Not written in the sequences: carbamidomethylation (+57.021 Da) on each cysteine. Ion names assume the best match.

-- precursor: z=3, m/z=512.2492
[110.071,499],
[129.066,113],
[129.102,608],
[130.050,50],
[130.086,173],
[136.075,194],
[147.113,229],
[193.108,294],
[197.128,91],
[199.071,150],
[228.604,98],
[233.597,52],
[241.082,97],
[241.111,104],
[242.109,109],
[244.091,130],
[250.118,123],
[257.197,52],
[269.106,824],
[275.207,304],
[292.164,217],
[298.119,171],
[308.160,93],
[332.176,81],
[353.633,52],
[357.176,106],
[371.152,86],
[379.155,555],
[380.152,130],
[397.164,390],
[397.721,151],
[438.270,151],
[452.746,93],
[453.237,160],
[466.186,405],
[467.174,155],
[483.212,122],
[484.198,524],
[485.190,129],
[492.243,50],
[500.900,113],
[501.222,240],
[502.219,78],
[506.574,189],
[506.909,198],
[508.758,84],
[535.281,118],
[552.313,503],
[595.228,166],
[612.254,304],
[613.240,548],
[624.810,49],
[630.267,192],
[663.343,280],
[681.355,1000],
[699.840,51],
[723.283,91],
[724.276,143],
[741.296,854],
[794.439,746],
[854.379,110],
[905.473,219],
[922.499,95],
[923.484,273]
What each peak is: y1 +K at 147.11; y2 +K at 275.21; y3 +Y at 438.27; y4 +N at 552.31; y5 +E at 681.36; y6 +L at 794.44; y6^2 at 397.72; y7 +Q at 922.50; b2 +HM at 269.11; b3 +Q at 397.16; b4 +S at 484.20; b5 +Q[Deamidated] at 613.24; b6 +Q at 741.30; b6^2 at 371.15; b7 +L at 854.38; y1-18 at 129.10; y1-17 at 130.09; y2-18 at 257.20; y4-17 at 535.28; y5-18 at 663.34; y5-18^2 at 332.18; y7-17 at 905.47; y7-18^2 at 452.75; y7-17^2 at 453.24; y10-18^2 at 624.81; b3-18 at 379.16; b4-18 at 466.19; b4-17 at 467.17; b4-18^2 at 233.60; b5-18 at 595.23; b5-18^2 at 298.12; b6-18 at 723.28; b6-17 at 724.28; b8-18^2 at 483.21; a2 at 241.11; prec-17^3 at 506.57; internal EN at 244.09; internal YK at 292.16; internal LEN at 357.18; Imm-H at 110.07; Imm-Y at 136.08; prec-17^3 isotope at 506.91
Sequences that fit:
- HMQSQ[Deamidated]QLENYKK (70%)
- HMQSQQ[Deamidated]LENYKK (25%)
Localization is not certain.
Protein's organism: Homo sapiens

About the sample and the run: Sample from Homo sapiens. The peptides come from proteins digested with trypsin. Fragmented by HCD.